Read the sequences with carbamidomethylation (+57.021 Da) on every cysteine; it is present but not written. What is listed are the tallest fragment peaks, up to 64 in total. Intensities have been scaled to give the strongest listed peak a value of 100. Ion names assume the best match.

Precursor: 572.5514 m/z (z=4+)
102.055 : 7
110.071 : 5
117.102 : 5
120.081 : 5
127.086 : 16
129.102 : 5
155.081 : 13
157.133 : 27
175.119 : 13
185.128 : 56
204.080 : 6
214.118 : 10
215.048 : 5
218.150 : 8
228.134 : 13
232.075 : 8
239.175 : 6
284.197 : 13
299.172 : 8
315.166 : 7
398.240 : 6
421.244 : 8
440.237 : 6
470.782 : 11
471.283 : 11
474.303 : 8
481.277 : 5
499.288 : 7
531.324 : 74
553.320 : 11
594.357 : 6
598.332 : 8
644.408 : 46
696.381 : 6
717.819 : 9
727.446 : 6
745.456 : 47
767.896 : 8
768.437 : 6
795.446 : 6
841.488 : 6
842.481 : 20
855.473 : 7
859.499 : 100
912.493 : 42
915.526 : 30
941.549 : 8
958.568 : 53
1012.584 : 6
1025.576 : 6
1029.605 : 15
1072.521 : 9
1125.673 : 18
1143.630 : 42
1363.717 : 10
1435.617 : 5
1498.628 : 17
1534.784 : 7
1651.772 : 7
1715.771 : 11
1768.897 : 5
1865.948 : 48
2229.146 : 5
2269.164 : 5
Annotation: 175.119 is y1, 440.237 is y3, 553.320 is y4, 795.446 is y6, 1534.784 is y13, 767.896 is y13²⁺, 1768.897 is y15, 1865.948 is y16, 155.081 is b2, 598.332 is b7-H2O, 127.086 is a2, 102.055 is imm. E, 110.071 is imm. H
Best match: GPGPLPPHPAALEEELEIQHR (prob. 90%)
Modifications: none
Elemental formula: C102H159N29O31
Precursor error: +0.4 ppm
Intensity explained: 15%
Stretches of unproven order: G1-P2, G3-L5, P7-H8, P9-E15, L16-E17, Q19-H20

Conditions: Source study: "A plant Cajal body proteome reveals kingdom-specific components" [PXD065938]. Material from Nicotiana benthamiana was analysed. Digest: trypsin. Note that fragments of known charge are reported as if singly charged.